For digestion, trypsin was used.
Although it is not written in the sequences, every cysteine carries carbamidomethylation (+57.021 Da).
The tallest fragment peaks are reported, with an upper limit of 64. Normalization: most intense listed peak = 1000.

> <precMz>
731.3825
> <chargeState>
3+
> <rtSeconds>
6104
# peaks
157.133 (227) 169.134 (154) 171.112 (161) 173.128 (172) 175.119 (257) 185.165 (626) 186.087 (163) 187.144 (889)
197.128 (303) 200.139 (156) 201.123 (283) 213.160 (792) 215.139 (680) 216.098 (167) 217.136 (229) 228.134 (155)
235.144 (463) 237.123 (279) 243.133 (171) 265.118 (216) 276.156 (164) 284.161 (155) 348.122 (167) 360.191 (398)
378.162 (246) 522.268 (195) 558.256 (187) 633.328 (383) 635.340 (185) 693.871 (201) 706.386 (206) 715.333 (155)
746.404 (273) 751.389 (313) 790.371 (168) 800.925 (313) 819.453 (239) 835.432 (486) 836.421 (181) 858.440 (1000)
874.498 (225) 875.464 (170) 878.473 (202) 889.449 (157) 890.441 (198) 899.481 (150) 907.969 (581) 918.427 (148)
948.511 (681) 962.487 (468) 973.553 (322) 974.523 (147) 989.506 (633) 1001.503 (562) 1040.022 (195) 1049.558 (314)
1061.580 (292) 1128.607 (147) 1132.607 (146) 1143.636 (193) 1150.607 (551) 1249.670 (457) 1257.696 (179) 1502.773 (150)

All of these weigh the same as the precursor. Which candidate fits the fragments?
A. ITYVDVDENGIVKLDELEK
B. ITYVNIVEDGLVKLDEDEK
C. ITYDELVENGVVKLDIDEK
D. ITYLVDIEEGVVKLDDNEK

A
The b and y ions that match come to 13 for A, 6 for B, 5 for C and 5 for D.

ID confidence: firm
Peaks accounted for:
- a2, 187.144
- b2-H2O, 197.128
- b2, 215.139
- y2, 276.156
- b3-H2O, 360.191
- int YVD, 378.162
- y12^2, 693.871
- y6, 746.404
- y13^2, 751.389
- y14^2, 800.925
- y15^2, 858.440
- y7, 874.498
- y16^2, 907.969
- y8, 973.553
- y17^2, 989.506
- y18^2, 1040.022
- y11, 1257.696